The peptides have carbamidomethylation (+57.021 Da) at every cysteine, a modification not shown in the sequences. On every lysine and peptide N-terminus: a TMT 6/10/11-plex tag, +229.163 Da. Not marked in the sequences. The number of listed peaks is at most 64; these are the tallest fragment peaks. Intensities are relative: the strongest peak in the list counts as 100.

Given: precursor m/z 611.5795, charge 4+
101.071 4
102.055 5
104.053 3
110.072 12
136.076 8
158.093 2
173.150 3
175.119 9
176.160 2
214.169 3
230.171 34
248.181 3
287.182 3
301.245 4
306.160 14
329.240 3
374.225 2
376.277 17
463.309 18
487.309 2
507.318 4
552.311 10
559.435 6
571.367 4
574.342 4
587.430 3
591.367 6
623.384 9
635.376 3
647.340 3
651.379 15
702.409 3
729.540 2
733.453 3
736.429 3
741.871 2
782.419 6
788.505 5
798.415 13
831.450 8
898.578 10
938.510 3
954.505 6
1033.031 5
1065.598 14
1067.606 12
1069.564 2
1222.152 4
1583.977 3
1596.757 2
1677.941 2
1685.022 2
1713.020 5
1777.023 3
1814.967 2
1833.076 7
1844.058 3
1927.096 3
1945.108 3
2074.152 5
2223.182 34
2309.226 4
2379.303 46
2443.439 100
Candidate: KM[Oxidation]LDAKEQEMTEMR (0.80) or KMLDAKEQEM[Oxidation]TEMR (0.10)
The peaks do not settle the modification site.
Protein match: Lamin-B2 (LMNB2, Q03252)
Position in protein: 351-364
Precursor neutral mass: 2442.289 Da
Identified fragments for the first candidate: 101.071 (Q immonium), 102.055 (E immonium), 104.053 (M immonium), 158.093 (y1-NH3), 175.119 (y1), 230.171 (cleaved tag), 306.160 (y2), 559.435 (a1), 587.430 (b1), 898.578 (b4-CH4SO), 1222.152 (p++), 1583.977 (b8-CH4SO), 1596.757 (y11), 1713.020 (b9-CH4SO), 1777.023 (b9), 1844.058 (b10-CH4SO), 1945.108 (b11-CH4SO), 2074.152 (b12-CH4SO)

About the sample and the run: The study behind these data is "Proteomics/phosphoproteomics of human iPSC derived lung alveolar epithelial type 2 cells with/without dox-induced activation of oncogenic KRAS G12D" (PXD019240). Species of origin: Homo sapiens. The protease here was trypsin. Instrument of acquisition: Q Exactive HF-X. These are deconvoluted peaks, so an ion of higher charge, the precursor included, can appear at its 1+ m/z.